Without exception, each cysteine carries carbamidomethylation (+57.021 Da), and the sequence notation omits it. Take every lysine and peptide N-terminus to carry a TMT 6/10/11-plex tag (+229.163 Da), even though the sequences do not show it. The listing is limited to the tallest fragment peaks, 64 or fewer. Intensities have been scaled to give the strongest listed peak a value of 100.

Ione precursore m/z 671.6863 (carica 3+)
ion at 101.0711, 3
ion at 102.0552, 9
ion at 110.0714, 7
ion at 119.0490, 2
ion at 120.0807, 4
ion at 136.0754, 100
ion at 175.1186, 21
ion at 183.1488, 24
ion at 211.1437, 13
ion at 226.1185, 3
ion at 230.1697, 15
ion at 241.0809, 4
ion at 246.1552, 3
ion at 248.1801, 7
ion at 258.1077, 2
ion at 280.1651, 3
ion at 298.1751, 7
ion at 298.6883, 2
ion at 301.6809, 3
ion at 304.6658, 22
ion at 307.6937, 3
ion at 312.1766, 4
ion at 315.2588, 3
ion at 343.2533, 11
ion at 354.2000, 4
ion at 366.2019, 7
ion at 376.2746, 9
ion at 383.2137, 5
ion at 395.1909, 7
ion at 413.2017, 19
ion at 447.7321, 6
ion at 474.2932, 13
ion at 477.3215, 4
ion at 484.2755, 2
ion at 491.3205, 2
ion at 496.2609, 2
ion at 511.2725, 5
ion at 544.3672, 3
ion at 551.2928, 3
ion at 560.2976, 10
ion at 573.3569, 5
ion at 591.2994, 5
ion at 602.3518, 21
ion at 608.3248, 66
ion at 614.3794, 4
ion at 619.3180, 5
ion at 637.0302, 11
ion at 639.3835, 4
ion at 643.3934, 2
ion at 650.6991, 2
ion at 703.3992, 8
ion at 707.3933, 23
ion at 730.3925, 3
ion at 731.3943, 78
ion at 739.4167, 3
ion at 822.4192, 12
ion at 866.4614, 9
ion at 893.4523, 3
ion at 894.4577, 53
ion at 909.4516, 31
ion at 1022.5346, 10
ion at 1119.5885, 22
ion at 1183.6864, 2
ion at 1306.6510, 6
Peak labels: {"immonium Y": 136.0754, "b4": 731.3943, "y5": 608.3248, "b5": 894.4577, "y8": 909.4516, "internal PL-CO": 183.1488, "y6": 707.3933, "y10": 1119.5885, "y5++": 304.6658, "b3": 602.3518, "y1": 175.1186, "internal PLSD": 413.2017, "cleaved tag": 230.1697, "internal PL": 211.1437, "b2": 474.2932, "y7": 822.4192, "b1": 343.2533, "y9": 1022.5346, "y10++": 560.2976, "immonium E": 102.0552, "a5": 866.4614, "a4": 703.3992, "immonium H": 110.0714, "internal PLS": 298.1751, "b9": 1306.6510, "y3": 383.2137, "y4": 511.2725, "y5-NH3": 591.2994, "y6++": 354.2000, "y2": 312.1766, "a1": 315.2588, "immonium Q": 101.0711, "internal PLS-H2O": 280.1651, "internal PQ": 226.1185, "y10-H2O++": 551.2928, "internal QE": 258.1077}
Candidate sequences:
1. IMQEYPLSDVPQAHR, 99%
Monoisotopic mass: 2012.0352 Da
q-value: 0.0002
Protein's organism: Oceanidesulfovibrio marinus
Residues whose order the peaks leave open: none

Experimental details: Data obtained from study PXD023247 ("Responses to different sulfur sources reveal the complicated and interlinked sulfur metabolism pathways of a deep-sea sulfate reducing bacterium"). The sample is from Oceanidesulfovibrio marinus. Sample details: run type: fraction series; strain: CS1; material: cells. For digestion, trypsin was used. Instrument used: Q Exactive Plus. Fragmentation used: HCD.